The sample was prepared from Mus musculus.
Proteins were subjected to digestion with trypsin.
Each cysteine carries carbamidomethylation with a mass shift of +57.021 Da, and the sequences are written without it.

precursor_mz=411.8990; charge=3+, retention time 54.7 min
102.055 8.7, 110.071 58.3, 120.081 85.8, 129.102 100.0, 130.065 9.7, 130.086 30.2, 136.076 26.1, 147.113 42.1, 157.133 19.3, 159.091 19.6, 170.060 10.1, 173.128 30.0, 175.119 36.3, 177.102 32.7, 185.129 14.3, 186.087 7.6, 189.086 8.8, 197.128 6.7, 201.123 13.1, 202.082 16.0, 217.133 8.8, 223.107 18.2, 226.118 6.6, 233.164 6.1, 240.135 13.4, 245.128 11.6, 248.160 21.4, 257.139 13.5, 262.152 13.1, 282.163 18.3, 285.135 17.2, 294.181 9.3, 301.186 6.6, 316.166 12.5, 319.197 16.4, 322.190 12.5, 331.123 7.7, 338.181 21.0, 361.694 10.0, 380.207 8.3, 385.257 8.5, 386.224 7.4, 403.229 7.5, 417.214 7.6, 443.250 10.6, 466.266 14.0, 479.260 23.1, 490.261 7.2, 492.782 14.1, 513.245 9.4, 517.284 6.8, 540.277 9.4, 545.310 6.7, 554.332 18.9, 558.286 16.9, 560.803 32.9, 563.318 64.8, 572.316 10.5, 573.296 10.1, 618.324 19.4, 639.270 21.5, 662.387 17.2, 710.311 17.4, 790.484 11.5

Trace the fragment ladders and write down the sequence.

A precursor at m/z 411.8990 with charge 3+ means a neutral mass of 1232.675 Da.

y series, C-terminal end first, starting from the mass of water plus a proton (19.018):
y1 147.113: +128.095 = K
y2 248.160: +101.047 = T
y3 319.197: +71.037 = A
y4 466.266: +147.069 = F
y5 563.318: +97.052 = P
y6 662.387: +99.069 = V
y7 790.484: +128.097 = K
Gap between the last y ion and the whole peptide (MH+): 443.20 = a gap that this step does not resolve

Together the steps give [443.20]KVPFATK, with each open stretch written as its mass.

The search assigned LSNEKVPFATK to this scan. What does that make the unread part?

- LSNE: calculated 443.202, observed 443.20
Its calculated mass is 1232.676 Da, and the precursor gives 1232.675.

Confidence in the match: 0.99
Interpreted peaks: imm. E = 102.06, imm. F = 120.08, y1-H2O = 129.10, y1-NH3 = 130.09, y1 = 147.11, a2 = 173.13, b2 = 201.12, y2 = 248.16, y5++ = 282.16, y3-H2O = 301.19, internal PFA = 316.17, y3 = 319.20, internal SNE = 331.12, internal PFAT = 417.21, y4 = 466.27, y9++ = 517.28, y5-H2O = 545.31, y10++ = 560.80, y5 = 563.32, y6 = 662.39, y7 = 790.48